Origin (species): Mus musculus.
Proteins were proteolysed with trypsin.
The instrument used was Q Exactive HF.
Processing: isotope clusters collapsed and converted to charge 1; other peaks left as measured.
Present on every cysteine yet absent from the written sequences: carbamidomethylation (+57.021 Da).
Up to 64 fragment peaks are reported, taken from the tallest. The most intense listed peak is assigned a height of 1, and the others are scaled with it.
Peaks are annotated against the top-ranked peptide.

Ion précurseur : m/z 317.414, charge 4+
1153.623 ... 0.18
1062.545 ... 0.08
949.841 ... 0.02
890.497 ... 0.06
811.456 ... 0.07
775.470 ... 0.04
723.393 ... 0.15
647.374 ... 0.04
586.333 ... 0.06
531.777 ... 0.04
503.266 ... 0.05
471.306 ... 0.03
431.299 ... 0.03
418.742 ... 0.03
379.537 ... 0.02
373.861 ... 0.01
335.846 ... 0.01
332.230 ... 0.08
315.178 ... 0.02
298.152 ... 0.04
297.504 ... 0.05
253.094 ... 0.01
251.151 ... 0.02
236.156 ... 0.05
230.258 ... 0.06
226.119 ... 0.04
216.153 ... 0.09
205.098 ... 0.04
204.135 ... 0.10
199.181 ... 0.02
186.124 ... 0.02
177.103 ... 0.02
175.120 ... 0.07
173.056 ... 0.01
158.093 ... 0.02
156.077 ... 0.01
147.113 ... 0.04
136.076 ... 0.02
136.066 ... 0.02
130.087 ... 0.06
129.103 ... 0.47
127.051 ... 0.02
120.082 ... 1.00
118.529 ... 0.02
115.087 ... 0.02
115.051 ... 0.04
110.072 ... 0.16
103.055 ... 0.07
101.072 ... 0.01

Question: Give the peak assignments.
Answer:
147.113: y1
204.135: y2
332.230: y3
431.299: y4
216.153: y4++
647.374: y6
775.470: y7
890.497: y8
297.504: y8+++
503.266: y9++
335.846: y9+++
1062.545: y10
531.777: y10++
373.861: y11+++
205.098: b2
129.103: y1-H2O
130.087: y1-NH3
186.124: y2-H2O
177.103: a2
115.051: internal GG
173.056: internal GD
120.082: imm(F)

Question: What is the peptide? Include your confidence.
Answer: FGGDDKSEVKGK (99%)

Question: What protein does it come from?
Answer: Synaptotagmin-4 (Syt4, P40749), residues 73 to 84.

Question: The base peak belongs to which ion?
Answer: The peak at m/z 120.082 is assigned to imm(F), which represents the immonium ion of phenylalanine.

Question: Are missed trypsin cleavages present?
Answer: 2 left uncut: after K6 and K10.